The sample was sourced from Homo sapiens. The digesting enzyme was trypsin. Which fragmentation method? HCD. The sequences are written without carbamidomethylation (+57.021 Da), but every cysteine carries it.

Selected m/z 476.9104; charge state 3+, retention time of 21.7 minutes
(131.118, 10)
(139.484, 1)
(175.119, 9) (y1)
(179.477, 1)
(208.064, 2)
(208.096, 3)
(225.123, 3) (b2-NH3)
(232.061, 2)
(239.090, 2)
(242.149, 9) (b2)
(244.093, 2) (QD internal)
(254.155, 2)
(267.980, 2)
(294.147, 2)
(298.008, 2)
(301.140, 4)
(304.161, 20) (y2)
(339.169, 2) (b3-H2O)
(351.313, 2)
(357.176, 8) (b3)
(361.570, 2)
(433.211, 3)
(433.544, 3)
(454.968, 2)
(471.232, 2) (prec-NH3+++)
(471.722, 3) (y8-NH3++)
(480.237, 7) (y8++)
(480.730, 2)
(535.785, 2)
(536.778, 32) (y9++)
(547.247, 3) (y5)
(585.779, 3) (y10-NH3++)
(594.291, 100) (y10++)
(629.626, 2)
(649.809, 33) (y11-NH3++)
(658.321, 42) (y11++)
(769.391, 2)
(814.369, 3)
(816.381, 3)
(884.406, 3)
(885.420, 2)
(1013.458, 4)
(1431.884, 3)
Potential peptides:
1. LQDIQQRGGEER (0.99)
Modified residues: none
Calculated monoisotopic mass: 1427.7117 Da
Mass error: -1.6 ppm
Backbone bonds with an ion: 7 of 11
Source protein: Hypoxia-inducible factor 1-alpha inhibitor (HIF1AN, Q9NWT6)
Residues: 132-143
Neutral mass: 1427.709 Da